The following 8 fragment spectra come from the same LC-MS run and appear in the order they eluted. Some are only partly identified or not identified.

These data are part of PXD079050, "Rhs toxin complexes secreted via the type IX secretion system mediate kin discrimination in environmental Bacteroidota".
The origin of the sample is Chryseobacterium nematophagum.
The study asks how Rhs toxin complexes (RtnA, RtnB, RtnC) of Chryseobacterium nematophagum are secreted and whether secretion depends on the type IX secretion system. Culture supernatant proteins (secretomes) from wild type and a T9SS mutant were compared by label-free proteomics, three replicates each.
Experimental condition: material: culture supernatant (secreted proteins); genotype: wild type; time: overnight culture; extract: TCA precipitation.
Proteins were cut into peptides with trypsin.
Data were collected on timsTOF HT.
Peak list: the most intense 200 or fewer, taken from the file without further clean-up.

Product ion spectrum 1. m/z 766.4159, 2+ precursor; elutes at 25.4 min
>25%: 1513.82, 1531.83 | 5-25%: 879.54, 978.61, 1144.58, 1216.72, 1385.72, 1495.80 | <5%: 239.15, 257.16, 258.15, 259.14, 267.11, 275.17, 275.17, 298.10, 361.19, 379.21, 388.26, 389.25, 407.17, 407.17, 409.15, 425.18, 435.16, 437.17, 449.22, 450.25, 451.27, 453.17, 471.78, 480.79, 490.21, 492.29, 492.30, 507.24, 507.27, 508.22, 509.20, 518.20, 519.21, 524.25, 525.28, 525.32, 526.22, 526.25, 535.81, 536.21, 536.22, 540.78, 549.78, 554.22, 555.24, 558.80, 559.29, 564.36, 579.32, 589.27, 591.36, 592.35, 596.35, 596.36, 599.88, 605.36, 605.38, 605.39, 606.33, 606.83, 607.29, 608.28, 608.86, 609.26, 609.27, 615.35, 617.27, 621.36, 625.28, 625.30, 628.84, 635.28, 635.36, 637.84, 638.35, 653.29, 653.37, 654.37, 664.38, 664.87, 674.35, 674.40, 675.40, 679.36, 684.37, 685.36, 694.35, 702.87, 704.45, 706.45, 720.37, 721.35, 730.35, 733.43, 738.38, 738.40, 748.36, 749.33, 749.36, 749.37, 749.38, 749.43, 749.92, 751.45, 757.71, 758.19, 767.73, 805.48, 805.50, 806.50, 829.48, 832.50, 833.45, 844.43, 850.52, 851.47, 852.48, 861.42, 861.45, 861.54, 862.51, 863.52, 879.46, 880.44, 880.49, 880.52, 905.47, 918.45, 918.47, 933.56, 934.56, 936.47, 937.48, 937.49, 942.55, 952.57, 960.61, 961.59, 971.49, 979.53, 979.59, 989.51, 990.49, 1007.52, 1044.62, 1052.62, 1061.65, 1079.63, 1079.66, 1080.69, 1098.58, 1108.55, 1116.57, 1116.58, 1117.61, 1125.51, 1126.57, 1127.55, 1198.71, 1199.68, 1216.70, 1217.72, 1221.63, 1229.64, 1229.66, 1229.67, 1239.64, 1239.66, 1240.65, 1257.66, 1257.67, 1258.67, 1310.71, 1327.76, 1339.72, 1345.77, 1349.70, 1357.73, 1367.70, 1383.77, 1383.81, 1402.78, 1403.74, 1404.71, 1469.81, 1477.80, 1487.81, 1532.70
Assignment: no reliable match

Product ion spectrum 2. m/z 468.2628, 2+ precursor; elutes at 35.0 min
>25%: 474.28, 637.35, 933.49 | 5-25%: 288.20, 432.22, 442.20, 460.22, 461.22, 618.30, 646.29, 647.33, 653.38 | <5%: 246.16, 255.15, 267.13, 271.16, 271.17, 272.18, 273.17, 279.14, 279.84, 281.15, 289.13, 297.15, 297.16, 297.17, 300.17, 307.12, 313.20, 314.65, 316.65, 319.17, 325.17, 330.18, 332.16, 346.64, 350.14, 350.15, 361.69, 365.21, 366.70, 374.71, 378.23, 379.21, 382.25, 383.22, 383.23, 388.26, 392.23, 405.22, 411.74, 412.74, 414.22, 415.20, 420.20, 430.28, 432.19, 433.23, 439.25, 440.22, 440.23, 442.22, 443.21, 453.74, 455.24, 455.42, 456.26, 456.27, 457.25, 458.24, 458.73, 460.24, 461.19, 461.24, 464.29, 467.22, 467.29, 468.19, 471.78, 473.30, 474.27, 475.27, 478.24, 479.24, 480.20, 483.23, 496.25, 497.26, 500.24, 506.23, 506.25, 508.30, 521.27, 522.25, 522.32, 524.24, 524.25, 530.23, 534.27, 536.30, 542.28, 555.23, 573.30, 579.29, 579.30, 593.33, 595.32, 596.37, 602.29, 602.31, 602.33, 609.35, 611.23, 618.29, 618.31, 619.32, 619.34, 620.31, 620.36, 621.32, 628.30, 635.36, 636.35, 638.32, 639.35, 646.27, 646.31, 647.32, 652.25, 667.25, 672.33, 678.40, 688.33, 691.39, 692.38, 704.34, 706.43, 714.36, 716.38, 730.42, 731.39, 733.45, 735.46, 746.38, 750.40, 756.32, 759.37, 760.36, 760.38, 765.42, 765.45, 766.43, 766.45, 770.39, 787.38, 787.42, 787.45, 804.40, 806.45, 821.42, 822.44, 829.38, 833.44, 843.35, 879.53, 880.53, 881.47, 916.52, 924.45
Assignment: unknown

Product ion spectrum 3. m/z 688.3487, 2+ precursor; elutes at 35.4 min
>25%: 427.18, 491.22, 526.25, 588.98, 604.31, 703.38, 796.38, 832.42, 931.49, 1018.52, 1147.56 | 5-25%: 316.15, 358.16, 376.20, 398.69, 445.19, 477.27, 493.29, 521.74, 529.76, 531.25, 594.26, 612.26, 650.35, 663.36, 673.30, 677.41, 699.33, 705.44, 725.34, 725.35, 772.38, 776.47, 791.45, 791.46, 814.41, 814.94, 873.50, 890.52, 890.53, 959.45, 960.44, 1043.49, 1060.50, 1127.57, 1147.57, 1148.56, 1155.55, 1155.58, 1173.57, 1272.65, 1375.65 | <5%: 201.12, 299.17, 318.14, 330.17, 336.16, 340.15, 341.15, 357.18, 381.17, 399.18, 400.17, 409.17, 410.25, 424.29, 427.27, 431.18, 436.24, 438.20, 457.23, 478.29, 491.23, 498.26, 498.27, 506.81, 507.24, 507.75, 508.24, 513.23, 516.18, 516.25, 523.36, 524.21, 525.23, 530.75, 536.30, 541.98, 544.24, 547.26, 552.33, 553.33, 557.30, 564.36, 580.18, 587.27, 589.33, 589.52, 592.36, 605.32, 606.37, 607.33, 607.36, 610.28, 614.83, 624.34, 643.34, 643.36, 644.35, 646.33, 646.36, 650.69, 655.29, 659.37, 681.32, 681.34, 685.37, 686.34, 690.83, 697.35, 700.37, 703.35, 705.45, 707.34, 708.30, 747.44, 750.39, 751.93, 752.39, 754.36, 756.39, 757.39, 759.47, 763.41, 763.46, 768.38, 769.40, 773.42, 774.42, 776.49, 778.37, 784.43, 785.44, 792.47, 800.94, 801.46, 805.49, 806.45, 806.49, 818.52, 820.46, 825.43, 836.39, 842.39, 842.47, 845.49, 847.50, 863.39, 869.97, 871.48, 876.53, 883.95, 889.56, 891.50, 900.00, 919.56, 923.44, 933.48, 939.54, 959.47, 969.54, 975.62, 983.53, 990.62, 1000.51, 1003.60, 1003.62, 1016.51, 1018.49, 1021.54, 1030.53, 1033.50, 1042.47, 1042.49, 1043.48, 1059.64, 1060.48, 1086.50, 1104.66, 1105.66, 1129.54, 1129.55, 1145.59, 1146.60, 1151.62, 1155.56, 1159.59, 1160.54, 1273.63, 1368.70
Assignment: unidentified
Several fragments fit a peptide of similar m/z: NIESVEVIDGSGR, charge 2, m/z 687.85; its peaks: y4 376.20, y5 491.22, y6 604.31, y7 703.38, y8 832.42, y9 931.49, y10 1018.52, y11 1147.56

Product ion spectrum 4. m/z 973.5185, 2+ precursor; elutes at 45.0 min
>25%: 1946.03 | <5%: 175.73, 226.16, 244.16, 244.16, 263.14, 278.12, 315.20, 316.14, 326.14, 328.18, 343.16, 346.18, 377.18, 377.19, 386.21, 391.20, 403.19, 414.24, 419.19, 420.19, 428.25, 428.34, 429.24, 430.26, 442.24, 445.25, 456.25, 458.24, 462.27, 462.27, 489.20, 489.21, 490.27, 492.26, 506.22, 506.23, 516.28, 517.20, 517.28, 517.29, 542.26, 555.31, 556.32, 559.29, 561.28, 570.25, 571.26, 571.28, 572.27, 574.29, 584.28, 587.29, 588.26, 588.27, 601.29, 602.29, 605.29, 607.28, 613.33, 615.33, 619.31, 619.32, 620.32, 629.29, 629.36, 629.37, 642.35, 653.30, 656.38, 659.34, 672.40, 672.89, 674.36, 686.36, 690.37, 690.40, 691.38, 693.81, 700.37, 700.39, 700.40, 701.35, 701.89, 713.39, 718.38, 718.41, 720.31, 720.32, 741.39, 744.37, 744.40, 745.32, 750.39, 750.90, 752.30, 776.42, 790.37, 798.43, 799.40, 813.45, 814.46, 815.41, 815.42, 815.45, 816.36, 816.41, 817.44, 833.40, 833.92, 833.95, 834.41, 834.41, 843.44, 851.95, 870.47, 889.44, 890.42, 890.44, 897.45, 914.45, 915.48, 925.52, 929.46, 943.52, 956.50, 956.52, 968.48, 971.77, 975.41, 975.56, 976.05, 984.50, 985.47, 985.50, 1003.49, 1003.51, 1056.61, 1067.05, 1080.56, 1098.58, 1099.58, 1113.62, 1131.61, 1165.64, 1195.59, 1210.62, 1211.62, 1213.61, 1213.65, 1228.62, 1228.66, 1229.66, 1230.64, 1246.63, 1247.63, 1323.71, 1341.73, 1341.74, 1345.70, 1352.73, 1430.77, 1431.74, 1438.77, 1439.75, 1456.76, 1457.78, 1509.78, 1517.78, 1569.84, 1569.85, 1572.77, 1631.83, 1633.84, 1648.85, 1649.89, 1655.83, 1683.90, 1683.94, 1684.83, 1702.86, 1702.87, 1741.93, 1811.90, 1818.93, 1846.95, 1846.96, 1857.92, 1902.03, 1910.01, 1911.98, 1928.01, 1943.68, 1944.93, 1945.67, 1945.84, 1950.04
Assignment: not identified

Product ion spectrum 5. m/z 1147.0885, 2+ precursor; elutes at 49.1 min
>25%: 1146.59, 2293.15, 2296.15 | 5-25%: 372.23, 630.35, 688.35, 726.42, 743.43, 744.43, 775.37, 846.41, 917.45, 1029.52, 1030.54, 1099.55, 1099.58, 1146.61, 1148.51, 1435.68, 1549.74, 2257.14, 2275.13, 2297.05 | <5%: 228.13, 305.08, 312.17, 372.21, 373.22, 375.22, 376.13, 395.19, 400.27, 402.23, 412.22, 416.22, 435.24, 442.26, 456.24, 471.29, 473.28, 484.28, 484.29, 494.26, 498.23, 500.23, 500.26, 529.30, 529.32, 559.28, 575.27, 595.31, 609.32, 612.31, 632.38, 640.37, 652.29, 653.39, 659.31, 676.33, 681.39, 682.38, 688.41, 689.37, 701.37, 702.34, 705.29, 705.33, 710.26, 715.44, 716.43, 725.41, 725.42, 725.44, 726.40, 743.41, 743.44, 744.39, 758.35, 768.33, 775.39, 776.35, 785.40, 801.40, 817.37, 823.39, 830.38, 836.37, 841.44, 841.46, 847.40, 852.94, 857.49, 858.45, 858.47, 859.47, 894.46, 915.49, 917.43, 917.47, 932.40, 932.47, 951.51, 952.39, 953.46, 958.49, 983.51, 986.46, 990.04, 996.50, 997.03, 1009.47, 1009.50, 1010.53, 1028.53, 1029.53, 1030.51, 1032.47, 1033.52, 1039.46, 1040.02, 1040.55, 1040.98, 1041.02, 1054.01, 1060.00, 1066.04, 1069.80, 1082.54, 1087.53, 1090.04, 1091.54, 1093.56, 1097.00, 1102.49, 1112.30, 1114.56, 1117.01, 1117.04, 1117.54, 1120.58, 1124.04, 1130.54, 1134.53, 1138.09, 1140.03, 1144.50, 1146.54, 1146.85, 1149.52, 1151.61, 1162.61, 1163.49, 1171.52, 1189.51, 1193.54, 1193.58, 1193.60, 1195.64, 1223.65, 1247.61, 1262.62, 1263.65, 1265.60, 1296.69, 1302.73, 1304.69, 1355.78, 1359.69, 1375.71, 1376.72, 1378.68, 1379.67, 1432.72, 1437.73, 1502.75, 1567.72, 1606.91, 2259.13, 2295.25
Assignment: no reliable match
Several fragments fit a peptide of similar m/z: ITSQVTLNGNAYIAASGC[Carbamidomethyl]VPQK, charge 2, m/z 1146.59; its peaks: y4 471.29, b5 529.30, b6 630.35, b7 743.43, y8 846.41, y9 917.45, b10 1028.53, y10 1030.54, b11 1099.58, y11 1193.60, b13 1375.71, y13 1378.68, y15 1549.74

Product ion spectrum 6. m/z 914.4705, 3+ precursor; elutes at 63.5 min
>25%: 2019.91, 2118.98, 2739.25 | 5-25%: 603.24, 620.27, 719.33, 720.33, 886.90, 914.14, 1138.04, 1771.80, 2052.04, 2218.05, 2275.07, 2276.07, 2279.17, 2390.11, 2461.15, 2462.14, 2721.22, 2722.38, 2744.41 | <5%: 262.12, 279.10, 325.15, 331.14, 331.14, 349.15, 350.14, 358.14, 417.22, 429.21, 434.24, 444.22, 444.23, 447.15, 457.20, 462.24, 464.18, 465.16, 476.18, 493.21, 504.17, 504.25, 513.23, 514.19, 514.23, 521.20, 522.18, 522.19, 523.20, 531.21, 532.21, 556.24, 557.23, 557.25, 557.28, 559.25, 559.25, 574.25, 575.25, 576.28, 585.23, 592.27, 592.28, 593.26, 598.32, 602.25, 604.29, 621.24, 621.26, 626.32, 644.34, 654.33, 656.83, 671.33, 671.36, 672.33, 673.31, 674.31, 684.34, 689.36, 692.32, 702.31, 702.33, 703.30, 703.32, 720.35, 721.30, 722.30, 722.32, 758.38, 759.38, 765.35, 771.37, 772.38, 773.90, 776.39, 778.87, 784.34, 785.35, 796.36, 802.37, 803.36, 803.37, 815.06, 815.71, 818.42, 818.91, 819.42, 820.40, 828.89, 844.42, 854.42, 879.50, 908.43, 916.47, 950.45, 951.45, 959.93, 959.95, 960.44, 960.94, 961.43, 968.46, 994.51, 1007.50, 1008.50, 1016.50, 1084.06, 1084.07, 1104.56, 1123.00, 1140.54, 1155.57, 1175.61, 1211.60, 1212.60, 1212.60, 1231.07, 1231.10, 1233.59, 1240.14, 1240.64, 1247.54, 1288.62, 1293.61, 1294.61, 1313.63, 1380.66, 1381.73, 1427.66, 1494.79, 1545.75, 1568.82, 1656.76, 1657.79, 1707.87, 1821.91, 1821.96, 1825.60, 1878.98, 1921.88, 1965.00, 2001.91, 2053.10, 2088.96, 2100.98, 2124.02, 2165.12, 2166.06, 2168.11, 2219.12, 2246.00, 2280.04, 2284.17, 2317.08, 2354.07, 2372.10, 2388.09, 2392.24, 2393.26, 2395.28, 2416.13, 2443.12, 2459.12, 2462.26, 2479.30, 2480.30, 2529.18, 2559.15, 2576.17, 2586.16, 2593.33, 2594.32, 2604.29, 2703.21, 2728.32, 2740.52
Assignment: no confident match
Several fragments fit a peptide of similar m/z: FNSINISSGIAAANWSIDTGALKFDK, charge 3, m/z 914.14; its peaks: b2 262.12, b3 349.15, b4 462.24, b5 576.28, b6 689.36, y8 879.50, y9 994.51, b11 1104.56, b12 1175.61, y16 1707.87, y19 1965.00, y20 2052.04, y21 2165.12, y22 2279.17, y23 2392.24, y24 2479.30, y25 2593.33

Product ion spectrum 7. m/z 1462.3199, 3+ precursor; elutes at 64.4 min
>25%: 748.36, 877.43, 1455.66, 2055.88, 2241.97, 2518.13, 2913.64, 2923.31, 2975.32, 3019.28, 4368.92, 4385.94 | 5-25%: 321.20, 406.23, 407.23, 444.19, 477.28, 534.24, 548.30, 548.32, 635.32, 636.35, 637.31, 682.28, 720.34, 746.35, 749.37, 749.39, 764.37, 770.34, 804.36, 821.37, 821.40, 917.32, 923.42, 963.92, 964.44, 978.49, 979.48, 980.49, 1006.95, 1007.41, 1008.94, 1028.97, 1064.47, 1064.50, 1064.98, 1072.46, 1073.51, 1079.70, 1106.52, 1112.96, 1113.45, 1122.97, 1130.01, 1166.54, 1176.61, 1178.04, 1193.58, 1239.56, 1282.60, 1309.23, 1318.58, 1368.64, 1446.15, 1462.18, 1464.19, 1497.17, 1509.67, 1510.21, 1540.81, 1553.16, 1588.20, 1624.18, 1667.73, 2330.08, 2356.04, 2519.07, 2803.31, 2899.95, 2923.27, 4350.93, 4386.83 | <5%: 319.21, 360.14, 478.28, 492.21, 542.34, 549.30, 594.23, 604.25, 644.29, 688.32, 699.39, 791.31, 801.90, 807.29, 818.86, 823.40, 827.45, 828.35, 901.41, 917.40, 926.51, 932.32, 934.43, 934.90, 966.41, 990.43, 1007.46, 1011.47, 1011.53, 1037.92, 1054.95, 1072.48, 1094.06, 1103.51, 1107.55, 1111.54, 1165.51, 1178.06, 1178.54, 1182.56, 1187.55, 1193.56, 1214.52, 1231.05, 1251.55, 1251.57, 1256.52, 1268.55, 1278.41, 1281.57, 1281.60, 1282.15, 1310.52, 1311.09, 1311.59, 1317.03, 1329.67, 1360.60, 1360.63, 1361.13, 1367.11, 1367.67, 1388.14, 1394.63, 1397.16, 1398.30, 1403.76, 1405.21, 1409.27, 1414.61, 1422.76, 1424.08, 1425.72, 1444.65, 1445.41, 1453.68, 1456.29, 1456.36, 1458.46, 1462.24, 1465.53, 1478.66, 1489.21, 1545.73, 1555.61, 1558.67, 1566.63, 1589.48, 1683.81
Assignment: none found

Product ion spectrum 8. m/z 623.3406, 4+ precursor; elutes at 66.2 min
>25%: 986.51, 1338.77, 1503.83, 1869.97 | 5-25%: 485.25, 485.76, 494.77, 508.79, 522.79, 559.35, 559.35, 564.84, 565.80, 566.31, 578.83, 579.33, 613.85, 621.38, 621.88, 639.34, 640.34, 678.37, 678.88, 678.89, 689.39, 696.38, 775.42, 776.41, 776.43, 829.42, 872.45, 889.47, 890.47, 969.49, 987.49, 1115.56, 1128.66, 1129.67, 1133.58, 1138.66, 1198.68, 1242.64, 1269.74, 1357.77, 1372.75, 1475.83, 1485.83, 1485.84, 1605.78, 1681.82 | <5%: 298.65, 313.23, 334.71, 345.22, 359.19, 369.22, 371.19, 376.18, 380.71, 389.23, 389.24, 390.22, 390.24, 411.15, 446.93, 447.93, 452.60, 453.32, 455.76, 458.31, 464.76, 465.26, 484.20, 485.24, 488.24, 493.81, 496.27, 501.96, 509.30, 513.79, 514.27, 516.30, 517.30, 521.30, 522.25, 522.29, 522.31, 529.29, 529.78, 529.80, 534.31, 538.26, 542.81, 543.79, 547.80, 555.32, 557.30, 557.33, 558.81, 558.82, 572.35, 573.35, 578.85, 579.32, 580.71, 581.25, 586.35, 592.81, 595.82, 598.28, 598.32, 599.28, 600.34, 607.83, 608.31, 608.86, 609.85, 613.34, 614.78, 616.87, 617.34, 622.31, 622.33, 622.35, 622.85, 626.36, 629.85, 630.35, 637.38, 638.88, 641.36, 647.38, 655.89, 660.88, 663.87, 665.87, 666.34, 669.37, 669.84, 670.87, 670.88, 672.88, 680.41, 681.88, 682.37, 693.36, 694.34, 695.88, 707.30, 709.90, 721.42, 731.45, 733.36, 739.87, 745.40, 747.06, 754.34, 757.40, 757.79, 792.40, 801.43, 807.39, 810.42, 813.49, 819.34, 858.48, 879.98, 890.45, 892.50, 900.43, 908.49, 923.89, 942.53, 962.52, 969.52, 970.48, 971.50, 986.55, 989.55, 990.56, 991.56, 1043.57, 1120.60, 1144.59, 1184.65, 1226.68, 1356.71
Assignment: not identified
Several fragments fit a peptide of similar m/z: KLAASEKSEVIISFPNSEGILEK, charge 4, m/z 623.09; its peaks: y3 389.24, y5 559.35, b6 600.34, y7 775.42, y9 986.51, b10 1043.57, y10 1133.58, b12 1269.74, b14 1503.83